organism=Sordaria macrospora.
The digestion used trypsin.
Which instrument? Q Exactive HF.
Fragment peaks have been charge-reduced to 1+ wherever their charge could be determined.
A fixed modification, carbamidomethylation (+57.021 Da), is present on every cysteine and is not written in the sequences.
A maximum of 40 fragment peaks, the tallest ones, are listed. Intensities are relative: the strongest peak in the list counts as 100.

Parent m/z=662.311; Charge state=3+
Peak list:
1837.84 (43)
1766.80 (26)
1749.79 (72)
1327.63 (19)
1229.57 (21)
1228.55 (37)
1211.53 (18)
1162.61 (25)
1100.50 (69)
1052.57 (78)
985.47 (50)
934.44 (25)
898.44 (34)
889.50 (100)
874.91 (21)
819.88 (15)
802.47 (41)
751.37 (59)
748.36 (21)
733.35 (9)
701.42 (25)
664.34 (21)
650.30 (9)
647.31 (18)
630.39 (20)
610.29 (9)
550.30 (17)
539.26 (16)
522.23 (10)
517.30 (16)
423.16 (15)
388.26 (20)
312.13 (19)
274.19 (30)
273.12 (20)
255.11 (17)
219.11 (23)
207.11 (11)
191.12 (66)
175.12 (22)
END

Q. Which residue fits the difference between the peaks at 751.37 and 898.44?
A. Measured gap 147.07 versus residue mass 147.07: a match to phenylalanine (F).

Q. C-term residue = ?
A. Arginine [R].

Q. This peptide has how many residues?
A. 17 amino acid residues.

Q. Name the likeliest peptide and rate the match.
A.
#1 FAQSSHVQN(+0.98)SFSNFEVR - 99%

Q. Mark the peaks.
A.
mz,ion
175.12,y1
191.12,a2
219.11,b2
274.19,y2
312.13,internal SSH
550.30,y4
647.31,y5-17
664.34,y5
751.37,y6
819.88,y14^2
874.91,y15-18^2
898.44,y7
985.47,y8
1100.50,y9
1211.53,y10-17
1228.55,y10
1327.63,y11
1749.79,y15-17
1766.80,y15
1837.84,y16

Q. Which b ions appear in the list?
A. b2.